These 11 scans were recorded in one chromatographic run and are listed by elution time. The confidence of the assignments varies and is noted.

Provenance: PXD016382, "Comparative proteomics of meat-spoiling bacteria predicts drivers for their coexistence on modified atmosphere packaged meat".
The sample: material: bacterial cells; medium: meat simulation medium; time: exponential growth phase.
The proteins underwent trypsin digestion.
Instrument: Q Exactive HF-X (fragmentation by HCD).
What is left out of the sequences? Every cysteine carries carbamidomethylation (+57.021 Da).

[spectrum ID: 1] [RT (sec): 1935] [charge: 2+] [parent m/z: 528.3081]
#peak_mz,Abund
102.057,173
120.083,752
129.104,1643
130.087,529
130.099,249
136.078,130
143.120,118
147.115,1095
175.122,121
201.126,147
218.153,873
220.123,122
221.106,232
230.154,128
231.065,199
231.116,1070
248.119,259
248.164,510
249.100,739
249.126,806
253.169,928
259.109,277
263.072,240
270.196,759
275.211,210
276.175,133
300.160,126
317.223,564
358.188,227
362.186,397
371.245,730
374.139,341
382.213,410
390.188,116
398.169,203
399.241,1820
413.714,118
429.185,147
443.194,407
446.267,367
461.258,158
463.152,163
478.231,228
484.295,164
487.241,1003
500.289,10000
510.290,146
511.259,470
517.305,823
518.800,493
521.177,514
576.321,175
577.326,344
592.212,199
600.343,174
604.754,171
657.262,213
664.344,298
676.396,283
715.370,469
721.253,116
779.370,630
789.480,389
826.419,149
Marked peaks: 147.115 -> y1 +K, 248.164 -> y2 +T, 577.326 -> y5 +SIE, 676.396 -> y6 +V, 789.480 -> y7 +L, 129.104 -> y1-H2O, 130.087 -> y1-NH3, 230.154 -> y2-H2O, 248.119 -> b2-H2O, 249.100 -> b2-NH3, 362.186 -> b3-NH3, 461.258 -> b4-NH3, 518.800 -> prec-H2O 2+, 102.057 -> imm. E
Candidate: QHLVSIETK as its M+1 isotope [0.90]

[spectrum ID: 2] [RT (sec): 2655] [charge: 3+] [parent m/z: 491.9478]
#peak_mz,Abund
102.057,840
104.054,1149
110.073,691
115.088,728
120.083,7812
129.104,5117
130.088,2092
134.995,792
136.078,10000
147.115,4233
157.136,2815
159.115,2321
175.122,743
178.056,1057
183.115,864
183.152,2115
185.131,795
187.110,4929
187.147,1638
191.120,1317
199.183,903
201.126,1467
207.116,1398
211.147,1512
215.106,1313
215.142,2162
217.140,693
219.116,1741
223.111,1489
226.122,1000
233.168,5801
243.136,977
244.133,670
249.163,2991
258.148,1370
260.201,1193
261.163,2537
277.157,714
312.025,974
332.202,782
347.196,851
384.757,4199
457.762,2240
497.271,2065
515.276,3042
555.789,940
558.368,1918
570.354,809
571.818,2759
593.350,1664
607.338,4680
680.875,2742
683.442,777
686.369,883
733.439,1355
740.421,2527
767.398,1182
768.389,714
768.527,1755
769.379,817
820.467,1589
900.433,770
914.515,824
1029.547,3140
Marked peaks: 147.115 -> y1 +K, 347.196 -> y3 +AE, 914.515 -> y8, 457.762 -> y8 2+, 1029.547 -> y9 +N(deam), 515.276 -> y9 2+, 571.818 -> y10 2+ +L, 607.338 -> y11 2+ +A, 680.875 -> y12 2+ +F, 261.163 -> b2 +IF, 332.202 -> b3 +A, 129.104 -> y1-H2O, 130.088 -> y1-NH3, 258.148 -> y2-H2O, 233.168 -> a2, 102.057 -> imm. E, 120.083 -> imm. F
Candidate: IFALN(deam)SNRPLAEK [0.99]

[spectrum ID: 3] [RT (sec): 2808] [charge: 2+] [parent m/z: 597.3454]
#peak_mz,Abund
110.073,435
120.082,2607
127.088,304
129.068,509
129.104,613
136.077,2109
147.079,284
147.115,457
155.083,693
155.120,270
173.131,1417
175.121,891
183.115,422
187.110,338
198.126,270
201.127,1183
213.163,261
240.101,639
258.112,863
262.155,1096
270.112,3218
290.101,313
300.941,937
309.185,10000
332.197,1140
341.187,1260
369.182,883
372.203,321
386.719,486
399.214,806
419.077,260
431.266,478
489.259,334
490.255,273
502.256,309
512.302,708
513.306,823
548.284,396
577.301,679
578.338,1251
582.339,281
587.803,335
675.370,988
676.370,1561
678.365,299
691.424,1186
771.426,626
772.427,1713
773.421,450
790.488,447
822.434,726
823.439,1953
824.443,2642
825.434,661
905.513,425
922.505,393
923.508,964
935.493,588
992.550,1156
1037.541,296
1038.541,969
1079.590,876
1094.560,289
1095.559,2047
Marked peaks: 147.115 -> y1 +K, 332.197 -> y3 +GQ, 431.266 -> y4 +V, 578.338 -> y5 +F, 691.424 -> y6 +I, 790.488 -> y7 +V, 905.513 -> y8 +D, 992.550 -> y9 +S, 1079.590 -> y10 +S, 201.127 -> b2 +LS, 502.256 -> b5 +SDV, 129.104 -> y1-H2O, 183.115 -> b2-H2O, 173.131 -> a2, 290.101 -> internal SSD, 120.082 -> imm. F
Candidate: LSSDVIFVGQK as its M+1 isotope [0.99]

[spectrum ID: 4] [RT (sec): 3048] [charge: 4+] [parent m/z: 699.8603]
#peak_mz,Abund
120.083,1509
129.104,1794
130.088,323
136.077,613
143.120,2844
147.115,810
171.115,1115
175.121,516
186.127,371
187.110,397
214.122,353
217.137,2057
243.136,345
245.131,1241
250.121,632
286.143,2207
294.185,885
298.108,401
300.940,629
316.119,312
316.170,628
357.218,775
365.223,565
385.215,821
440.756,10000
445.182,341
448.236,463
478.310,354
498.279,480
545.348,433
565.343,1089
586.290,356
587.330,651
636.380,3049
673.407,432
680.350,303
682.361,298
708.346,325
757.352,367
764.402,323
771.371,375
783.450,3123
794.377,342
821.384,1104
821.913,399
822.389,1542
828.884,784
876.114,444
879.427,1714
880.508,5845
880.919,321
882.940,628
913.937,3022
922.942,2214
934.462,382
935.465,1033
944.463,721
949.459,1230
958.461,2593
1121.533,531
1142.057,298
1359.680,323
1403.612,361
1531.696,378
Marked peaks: 147.115 -> y1 +K, 294.185 -> y2 +F, 365.223 -> y3 +A, 478.310 -> y4 +L, 565.343 -> y5 +S, 636.380 -> y6 +A, 783.450 -> y7 +F, 880.508 -> y8 +P, 440.756 -> y8 2+, 1142.057 -> y21 2+, 171.115 -> b2 +GI, 286.143 -> b3 +D, 385.215 -> b4 +V, 680.350 -> b12 2+, 764.402 -> b14 2+ +PA, 821.913 -> b15 2+ +D, 879.427 -> b16 2+ +D, 922.942 -> b17 2+ +S, 958.461 -> b18 2+ +A, 129.104 -> y1-H2O, 130.088 -> y1-NH3, 913.937 -> b17-H2O 2+, 949.459 -> b18-H2O 2+, 143.120 -> a2, 357.218 -> a4, 217.137 -> internal PF-CO, 245.131 -> internal PF, 316.170 -> internal APF, 587.330 -> internal PFASLA, 120.083 -> imm. F
Candidate: GIDVKTEEETTRPADDSAPFASLAFK as its M+1 isotope [0.99]

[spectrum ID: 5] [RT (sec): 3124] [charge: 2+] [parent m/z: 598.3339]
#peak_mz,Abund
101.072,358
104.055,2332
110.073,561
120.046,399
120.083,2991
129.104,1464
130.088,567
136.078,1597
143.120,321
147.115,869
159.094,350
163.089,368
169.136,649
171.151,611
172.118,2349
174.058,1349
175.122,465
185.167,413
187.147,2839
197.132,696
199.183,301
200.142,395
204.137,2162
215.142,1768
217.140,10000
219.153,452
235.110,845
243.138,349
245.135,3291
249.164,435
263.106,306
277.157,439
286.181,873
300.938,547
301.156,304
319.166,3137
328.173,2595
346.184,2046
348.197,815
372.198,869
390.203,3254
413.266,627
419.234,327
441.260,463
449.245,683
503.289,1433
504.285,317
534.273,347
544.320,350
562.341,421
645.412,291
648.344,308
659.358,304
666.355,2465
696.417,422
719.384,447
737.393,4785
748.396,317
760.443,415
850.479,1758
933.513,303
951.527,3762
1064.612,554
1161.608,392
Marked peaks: 147.115 -> y1 +K, 204.137 -> y2 +G, 319.166 -> y3 +N(deam), 390.203 -> y4 +A, 503.289 -> y5 +I, 666.355 -> y6 +Y, 737.393 -> y7 +A, 850.479 -> y8 +I, 951.527 -> y9 +T, 1064.612 -> y10 +L, 245.135 -> b2 +ML, 346.184 -> b3 +T, 129.104 -> y1-H2O, 130.088 -> y1-NH3, 301.156 -> y3-H2O, 933.513 -> y9-H2O, 328.173 -> b3-H2O, 441.260 -> b4-H2O, 217.140 -> a2, 187.147 -> internal LT-CO, 197.132 -> internal LT-H2O, 215.142 -> internal LT, 235.110 -> internal AY, 249.164 -> internal YI-CO, 277.157 -> internal YI, 286.181 -> internal TIA, 348.197 -> internal IAY, 419.234 -> internal AYIA, 449.245 -> internal TIAY, 104.055 -> imm. M, 136.078 -> imm. Y
Candidate: MLTIAYIAN(deam)GK [0.99]

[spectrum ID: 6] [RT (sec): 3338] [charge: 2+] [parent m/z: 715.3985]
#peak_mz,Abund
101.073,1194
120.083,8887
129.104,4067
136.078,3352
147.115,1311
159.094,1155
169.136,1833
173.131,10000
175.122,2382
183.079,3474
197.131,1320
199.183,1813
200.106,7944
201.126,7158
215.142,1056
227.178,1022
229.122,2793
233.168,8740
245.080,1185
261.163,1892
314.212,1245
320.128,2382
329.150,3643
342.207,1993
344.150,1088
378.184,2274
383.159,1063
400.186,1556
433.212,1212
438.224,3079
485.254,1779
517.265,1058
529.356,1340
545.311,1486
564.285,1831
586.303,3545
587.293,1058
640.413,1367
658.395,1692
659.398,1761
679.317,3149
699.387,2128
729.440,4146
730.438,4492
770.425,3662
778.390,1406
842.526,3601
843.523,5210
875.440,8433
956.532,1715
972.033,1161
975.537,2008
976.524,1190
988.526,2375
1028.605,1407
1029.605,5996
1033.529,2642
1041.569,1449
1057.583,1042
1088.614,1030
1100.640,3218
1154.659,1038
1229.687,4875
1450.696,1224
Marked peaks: 175.122 -> y1 +R, 545.311 -> y4 +QLE, 658.395 -> y5 +I, 729.440 -> y6 +A, 842.526 -> y7 +L, 1028.605 -> y8 +W, 200.106 -> b2 +AQ, 329.150 -> b3 +E, 400.186 -> b4 +A, 183.079 -> b2-NH3, 383.159 -> b4-NH3, 101.073 -> imm. Q, 159.094 -> imm. W, 659.398 -> y5 13C, 730.438 -> y6 13C, 843.523 -> y7 13C, 1029.605 -> y8 13C
Candidate: AQEAWLAIQLER as its M+2 isotope [0.99]

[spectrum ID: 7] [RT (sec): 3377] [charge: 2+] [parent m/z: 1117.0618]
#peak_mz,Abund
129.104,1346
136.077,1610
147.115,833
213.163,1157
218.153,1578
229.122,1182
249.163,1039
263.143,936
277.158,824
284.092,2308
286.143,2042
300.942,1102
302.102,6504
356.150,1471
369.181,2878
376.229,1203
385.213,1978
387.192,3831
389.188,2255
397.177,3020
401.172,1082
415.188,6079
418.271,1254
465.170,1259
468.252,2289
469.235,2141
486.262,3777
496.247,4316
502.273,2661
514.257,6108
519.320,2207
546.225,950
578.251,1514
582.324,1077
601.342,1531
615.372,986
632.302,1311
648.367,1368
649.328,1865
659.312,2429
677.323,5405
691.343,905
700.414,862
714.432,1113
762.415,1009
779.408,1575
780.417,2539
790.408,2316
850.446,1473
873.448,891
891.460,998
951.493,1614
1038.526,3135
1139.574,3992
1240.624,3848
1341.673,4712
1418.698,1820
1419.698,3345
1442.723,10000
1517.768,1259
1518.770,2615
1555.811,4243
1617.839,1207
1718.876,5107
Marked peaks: 147.115 -> y1 +K, 218.153 -> y2 +A, 418.271 -> y4 +TV, 519.320 -> y5 +T, 648.367 -> y6 +E, 779.408 -> y7 +M, 850.446 -> y8 +A, 951.493 -> y9 +T, 1038.526 -> y10 +S, 1139.574 -> y11 +T, 1240.624 -> y12 +T, 1341.673 -> y13 +T, 1442.723 -> y14 +T, 1555.811 -> y15 +I, 1718.876 -> y16 +Y, 302.102 -> b3 +EGD, 415.188 -> b4 +L, 514.257 -> b5 +V, 677.323 -> b6 +Y, 790.408 -> b7 +I, 891.460 -> b8 +T, 129.104 -> y1-H2O, 284.092 -> b3-H2O, 397.177 -> b4-H2O, 496.247 -> b5-H2O, 659.312 -> b6-H2O, 873.448 -> b8-H2O, 387.192 -> a4, 486.262 -> a5, 649.328 -> a6, 762.415 -> a7, 213.163 -> internal LV, 229.122 -> internal DL, 249.163 -> internal YI-CO, 263.143 -> internal VY, 277.158 -> internal YI, 286.143 -> internal GDL, 376.229 -> internal LVY, 385.213 -> internal GDLV, 136.077 -> imm. Y, 780.417 -> y7 13C
Candidate: EGDLVYITTTTSTAMETTVAK as its M+1 isotope [0.99]

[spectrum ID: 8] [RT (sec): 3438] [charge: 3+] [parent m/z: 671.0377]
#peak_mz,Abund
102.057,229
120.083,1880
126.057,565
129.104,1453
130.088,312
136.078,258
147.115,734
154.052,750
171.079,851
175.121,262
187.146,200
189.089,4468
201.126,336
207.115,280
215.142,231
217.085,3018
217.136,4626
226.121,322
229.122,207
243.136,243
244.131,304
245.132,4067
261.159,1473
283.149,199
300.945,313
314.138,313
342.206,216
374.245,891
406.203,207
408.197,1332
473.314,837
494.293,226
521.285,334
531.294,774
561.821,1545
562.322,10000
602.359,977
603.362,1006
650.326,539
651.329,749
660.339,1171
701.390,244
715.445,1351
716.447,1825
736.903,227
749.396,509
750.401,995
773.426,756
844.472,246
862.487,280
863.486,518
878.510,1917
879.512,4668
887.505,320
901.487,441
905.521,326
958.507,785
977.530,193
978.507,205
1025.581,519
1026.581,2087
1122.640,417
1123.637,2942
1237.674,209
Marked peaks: 175.121 -> y1 +R, 531.294 -> y4 +NLE, 660.339 -> y5 +E, 773.426 -> y6 +L, 901.487 -> y8 +GA, 958.507 -> y9 +G, 905.521 -> b8, 1237.674 -> b12, 887.505 -> b8-H2O, 102.057 -> imm. E, 120.083 -> imm. F
Candidate: KLLTQSFSFGGALENLER as its M+1 isotope [0.90]

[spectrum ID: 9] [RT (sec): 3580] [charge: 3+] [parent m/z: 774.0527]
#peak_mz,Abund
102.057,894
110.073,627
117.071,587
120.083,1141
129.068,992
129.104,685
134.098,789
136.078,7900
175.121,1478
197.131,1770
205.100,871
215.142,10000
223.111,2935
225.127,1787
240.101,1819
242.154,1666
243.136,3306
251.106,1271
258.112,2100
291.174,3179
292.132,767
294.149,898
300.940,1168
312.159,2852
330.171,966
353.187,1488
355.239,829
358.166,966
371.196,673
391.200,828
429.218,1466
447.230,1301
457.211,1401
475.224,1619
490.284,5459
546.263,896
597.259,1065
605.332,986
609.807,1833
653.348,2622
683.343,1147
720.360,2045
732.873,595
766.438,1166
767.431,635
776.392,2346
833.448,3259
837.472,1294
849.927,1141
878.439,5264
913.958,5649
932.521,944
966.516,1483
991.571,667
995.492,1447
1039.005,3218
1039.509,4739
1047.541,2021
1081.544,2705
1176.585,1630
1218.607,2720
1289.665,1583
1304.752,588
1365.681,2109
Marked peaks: 175.121 -> y1 +R, 490.284 -> y4 +PAF, 653.348 -> y5 +Y, 766.438 -> y6 +L, 837.472 -> y7 +A, 966.516 -> y8 +E, 1081.544 -> y9 +D, 1218.607 -> y10 +H, 609.807 -> y10 2+, 1365.681 -> y11 +F, 683.343 -> y11 2+, 732.873 -> y12 2+ +V, 776.392 -> y13 2+ +S, 849.927 -> y14 2+ +F, 878.439 -> y15 2+ +G, 913.958 -> y16 2+ +A, 995.492 -> y17 2+ +Y, 1039.005 -> y18 2+ +S, 243.136 -> b2 +EL, 330.171 -> b3 +S, 225.127 -> b2-H2O, 312.159 -> b3-H2O, 475.224 -> b4-H2O, 546.263 -> b5-H2O, 102.057 -> a1, 215.142 -> a2, 129.068 -> internal AG, 205.100 -> internal GF, 223.111 -> internal SY-CO, 251.106 -> internal SY, 292.132 -> internal YAG, 391.200 -> internal GFSV, 110.073 -> imm. H, 120.083 -> imm. F, 136.078 -> imm. Y, 1039.509 -> y18 2+ 13C
Candidate: ELSYAGFSVFHDEALYPAFR as its M+1 isotope [0.99]

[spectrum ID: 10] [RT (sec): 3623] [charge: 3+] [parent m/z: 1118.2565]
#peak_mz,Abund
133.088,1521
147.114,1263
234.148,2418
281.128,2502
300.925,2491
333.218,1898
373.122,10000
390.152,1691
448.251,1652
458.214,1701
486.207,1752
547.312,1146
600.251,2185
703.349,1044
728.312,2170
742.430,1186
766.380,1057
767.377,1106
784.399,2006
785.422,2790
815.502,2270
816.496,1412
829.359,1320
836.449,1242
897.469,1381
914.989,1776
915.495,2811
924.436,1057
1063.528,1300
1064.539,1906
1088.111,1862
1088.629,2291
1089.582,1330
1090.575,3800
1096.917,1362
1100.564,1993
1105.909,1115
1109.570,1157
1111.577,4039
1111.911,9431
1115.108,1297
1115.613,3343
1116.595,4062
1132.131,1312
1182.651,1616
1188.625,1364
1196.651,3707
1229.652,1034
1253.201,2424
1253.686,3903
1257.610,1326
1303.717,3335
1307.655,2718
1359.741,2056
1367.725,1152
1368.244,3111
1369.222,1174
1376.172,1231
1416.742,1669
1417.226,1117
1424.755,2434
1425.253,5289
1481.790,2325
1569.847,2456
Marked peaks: 147.114 -> y1 +K, 234.148 -> y2 +S, 333.218 -> y3 +V, 448.251 -> y4 +D, 547.312 -> y5 +V, 1116.595 -> y10, 1229.652 -> y11 +L, 1569.847 -> y14 +PDK, 785.422 -> y14 2+, 914.989 -> y17 2+ +SAT, 1115.108 -> y21 2+, 1196.651 -> y22 2+ +Y, 1253.201 -> y23 2+ +L, 1303.717 -> y24 2+ +T, 1367.725 -> y25 2+ +Q, 1424.755 -> y26 2+ +N, 390.152 -> b4, 373.122 -> b4-NH3, 486.207 -> b5-NH3, 600.251 -> b6-NH3, 728.312 -> b7-NH3, 829.359 -> b8-NH3, 1109.570 -> b21-NH3 2+, 1111.577 -> prec-H2O 3+, 1111.911 -> prec-NH3 3+, 915.495 -> y17 2+ 13C, 1115.613 -> y21 2+ 13C, 1425.253 -> y26 2+ 13C
Candidate: QGGM(ox)LNQTLYSTLVSATPDKLPETIEVDVSK as its M+2 isotope [0.55]; alternatively QGGM(ox)LN(deam)QTLYSTLVSATPDKLPETIEVDVSK as its M+1 isotope [0.25]; alternatively something else [0.20]
The 1 Da shift has two readings: isotope or deamidation.

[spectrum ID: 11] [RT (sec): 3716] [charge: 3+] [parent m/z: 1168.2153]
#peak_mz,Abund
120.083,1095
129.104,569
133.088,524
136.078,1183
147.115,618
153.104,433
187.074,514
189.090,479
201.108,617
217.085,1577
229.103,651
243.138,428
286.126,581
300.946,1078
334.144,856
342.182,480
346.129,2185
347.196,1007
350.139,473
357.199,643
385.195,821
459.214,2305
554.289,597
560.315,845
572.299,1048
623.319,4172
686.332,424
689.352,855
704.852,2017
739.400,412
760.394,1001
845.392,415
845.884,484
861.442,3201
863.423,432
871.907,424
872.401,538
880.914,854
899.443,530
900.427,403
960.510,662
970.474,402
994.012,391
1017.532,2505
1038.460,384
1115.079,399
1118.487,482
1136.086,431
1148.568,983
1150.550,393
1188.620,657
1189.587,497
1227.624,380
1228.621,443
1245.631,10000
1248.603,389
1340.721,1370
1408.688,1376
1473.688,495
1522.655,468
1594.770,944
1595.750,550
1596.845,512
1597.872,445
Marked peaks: 147.115 -> y1 +K, 347.196 -> y3 +AE, 560.315 -> y5 +NV, 689.352 -> y6 +E, 760.394 -> y7 +A, 861.442 -> y8 +T, 960.510 -> y9 +V, 1017.532 -> y10 +G, 1148.568 -> y11 +M, 1245.631 -> y12 +P, 623.319 -> y12 2+, 1408.688 -> y13 +Y, 704.852 -> y13 2+, 1594.770 -> y15 +GE, 217.085 -> b2 +SE, 346.129 -> b3 +E, 459.214 -> b4 +L, 572.299 -> b5 +I, 1473.688 -> b13, 845.392 -> b15 2+ +TD, 129.104 -> y1-H2O, 1227.624 -> y12-H2O, 554.289 -> b5-H2O, 871.907 -> b16-H2O 2+, 1038.460 -> b19-H2O 2+, 189.090 -> a2, 187.074 -> internal DA, 201.108 -> internal PM-CO, 229.103 -> internal PM, 243.138 -> internal EL, 286.126 -> internal PMG, 334.144 -> internal DAF, 350.139 -> internal GEY, 385.195 -> internal PMGV, 120.083 -> imm. F, 136.078 -> imm. Y, 1228.621 -> y12-H2O 13C
Candidate: SEELINSMFHDGLTDAFGEYPMGVTAENVAEK as its M+1 isotope [0.99]